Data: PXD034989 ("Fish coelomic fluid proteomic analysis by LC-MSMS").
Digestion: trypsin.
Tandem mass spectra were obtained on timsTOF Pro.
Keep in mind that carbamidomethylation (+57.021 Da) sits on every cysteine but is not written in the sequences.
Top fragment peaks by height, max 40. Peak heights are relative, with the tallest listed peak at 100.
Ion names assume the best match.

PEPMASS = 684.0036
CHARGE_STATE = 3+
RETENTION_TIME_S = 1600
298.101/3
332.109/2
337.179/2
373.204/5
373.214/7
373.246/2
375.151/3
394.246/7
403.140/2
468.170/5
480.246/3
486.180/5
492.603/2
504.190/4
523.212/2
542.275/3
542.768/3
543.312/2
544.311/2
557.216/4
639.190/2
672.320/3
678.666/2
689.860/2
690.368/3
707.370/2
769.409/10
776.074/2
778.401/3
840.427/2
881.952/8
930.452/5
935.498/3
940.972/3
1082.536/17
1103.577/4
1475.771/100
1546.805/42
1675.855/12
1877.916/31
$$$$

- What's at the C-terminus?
  K (lysine).

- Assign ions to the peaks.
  {"373.204": "y3 +PEK", "543.312": "y5 +VA", "769.409": "y7 +PE", "1082.536": "y10 +PSE", "689.860": "y13 2+ +PAK", "1475.771": "y14 +P", "1546.805": "y15 +A", "1675.855": "y16 +E", "881.952": "y17 2+ +S", "1877.916": "y18 +D", "375.151": "b4", "504.190": "b5 +E", "930.452": "y18-H2O 2+", "486.180": "b5-H2O", "557.216": "b6-H2O", "332.109": "internal DSE", "394.246": "internal PPAK", "690.368": "y13 2+ isotope"}

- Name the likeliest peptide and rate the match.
  * ATDSEAPPAKPSEPEVAPEK: secure

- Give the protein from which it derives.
  Uncharacterized protein LOC109057191 isoform X1 (LOC109057191, A0A9Q9ZWK9, Cyprinus carpio), residues 159 to 178; it is shared, with other genes numbering 4.

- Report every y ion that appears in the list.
  y3, y5, y7, y10, y13, y14, y15, y16, y17 and y18.

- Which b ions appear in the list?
  b4 and b5.